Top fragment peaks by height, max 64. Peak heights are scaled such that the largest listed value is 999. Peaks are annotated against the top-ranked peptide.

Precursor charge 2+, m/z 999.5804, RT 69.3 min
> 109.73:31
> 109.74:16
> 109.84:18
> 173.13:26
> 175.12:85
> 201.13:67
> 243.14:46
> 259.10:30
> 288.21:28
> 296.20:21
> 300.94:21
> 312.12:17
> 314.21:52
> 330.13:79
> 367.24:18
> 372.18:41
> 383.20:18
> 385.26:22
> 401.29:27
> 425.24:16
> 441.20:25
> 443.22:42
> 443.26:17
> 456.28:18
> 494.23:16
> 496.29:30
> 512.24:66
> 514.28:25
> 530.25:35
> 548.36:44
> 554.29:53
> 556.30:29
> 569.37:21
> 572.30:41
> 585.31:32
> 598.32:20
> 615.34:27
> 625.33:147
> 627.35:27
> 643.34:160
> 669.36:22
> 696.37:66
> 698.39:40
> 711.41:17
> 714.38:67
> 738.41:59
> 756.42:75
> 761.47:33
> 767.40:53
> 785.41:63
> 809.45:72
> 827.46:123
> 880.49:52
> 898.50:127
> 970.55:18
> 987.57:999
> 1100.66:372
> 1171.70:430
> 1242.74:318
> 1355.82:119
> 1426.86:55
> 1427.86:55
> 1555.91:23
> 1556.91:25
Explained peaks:
175.12 → y1 +R
288.21 → y2 +I
401.29 → y3 +L
548.36 → y4 +F
761.47 → y6 +NV
987.57 → y8 +PE
1100.66 → y9 +L
1171.70 → y10 +A
1242.74 → y11 +A
1355.82 → y12 +L
1426.86 → y13 +A
1555.91 → y14 +E
201.13 → b2 +SL
314.21 → b3 +I
443.26 → b4 +E
572.30 → b5 +E
643.34 → b6 +A
756.42 → b7 +L
827.46 → b8 +A
898.50 → b9 +A
970.55 → y8-NH3
296.20 → b3-H2O
425.24 → b4-H2O
554.29 → b5-H2O
625.33 → b6-H2O
738.41 → b7-H2O
809.45 → b8-H2O
880.49 → b9-H2O
173.13 → a2
615.34 → a6
243.14 → IE internal
259.10 → EE internal
312.12 → EEA-H2O internal
330.13 → EEA internal
372.18 → IEE internal
443.22 → IEEA internal
1427.86 → y13 iso1
1556.91 → y14 iso1
Ranked matches: {"SLIEEALAALPENVFLIR": 0.50, "SLLEEALAALPENVFLIR": 0.50}
Leucine and isoleucine cannot be told apart here.
Observed mass: 1997.146 Da

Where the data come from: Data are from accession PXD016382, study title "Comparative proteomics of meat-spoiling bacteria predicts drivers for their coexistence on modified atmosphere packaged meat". Digestion was done with trypsin. MS instrument: Q Exactive HF-X | fragmentation: HCD.